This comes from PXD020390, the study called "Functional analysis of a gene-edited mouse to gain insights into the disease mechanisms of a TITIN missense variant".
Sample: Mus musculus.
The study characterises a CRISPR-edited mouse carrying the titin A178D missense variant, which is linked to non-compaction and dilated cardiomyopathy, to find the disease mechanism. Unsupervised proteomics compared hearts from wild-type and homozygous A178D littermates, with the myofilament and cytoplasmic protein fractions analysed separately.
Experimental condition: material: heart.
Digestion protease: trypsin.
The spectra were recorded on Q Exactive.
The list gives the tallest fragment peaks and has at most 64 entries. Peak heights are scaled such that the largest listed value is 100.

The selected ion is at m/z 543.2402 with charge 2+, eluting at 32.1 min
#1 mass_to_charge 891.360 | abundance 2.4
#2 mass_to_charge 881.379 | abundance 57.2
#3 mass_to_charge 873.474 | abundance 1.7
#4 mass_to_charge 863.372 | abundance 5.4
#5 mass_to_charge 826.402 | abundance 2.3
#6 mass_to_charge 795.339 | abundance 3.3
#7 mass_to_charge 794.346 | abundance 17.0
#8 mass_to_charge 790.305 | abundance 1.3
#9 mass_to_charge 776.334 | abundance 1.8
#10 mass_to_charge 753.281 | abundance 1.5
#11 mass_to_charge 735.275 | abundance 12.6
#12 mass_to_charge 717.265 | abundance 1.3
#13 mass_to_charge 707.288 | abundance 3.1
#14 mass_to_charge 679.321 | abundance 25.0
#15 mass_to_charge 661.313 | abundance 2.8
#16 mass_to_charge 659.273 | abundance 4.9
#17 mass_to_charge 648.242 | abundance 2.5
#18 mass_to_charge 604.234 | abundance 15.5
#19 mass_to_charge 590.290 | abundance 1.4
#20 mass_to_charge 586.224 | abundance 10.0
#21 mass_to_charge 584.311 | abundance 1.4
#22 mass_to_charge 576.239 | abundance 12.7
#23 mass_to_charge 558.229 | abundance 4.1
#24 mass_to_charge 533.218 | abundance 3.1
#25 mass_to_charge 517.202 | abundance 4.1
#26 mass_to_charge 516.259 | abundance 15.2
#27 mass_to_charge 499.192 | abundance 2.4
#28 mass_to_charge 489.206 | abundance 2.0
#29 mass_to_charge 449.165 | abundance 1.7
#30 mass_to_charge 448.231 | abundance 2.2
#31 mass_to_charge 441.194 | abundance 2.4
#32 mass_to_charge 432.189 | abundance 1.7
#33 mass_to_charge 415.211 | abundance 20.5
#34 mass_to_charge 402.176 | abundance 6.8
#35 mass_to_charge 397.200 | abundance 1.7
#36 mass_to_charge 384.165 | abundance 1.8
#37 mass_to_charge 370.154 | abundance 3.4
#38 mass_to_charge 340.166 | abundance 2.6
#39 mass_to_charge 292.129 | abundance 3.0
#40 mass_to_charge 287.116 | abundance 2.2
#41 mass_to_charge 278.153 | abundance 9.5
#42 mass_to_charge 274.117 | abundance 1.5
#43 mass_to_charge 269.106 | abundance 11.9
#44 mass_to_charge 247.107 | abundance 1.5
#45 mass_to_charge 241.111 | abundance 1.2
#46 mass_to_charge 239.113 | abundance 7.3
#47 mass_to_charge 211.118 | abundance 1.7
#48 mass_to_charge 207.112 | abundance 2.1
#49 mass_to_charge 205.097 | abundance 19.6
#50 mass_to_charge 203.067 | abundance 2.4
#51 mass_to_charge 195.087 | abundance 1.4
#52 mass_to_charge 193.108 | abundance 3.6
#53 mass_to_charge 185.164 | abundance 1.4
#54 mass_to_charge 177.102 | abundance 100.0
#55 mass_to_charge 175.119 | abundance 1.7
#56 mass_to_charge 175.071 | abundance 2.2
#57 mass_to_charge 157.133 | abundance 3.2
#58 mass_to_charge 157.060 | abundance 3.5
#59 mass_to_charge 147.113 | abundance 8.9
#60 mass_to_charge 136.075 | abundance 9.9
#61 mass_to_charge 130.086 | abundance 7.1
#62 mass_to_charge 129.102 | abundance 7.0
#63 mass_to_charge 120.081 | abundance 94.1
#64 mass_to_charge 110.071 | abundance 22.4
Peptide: GFSDYTHMK, 99%
Calculated monoisotopic mass: 1084.4648 Da
Matched intensity: 81%
Backbone bonds with an ion: 7 of 8
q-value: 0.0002
Protein match: Nebulette (Nebl, Q0II04)
Location: 135-143
Protein's organism: Mus musculus
Precursor neutral mass: 1084.466 Da
Order not shown by the fragments: G1-F2
Annotation: 110.071 = imm H, 120.081 = imm F, 129.102 = y1-H2O, 130.086 = y1-NH3, 136.075 = imm Y, 147.113 = y1, 175.071 = int. SD-CO, 177.102 = a2, 203.067 = int. SD, 205.097 = b2, 211.118 = int. TH-CO, 239.113 = int. TH, 241.111 = int. HM-CO, 269.106 = int. HM, 274.117 = b3-H2O, 278.153 = y2, 292.129 = b3, 340.166 = y5^2, 370.154 = int. THM, 384.165 = int. YTH-H2O, 397.200 = y3-H2O, 402.176 = int. YTH, 415.211 = y3, 432.189 = y7-H2O^2, 441.194 = y7^2, 516.259 = y4, 517.202 = int. DYTH, 533.218 = int. YTHM, 661.313 = y5-H2O, 679.321 = y5, 776.334 = y6-H2O, 794.346 = y6, 863.372 = y7-H2O, 881.379 = y7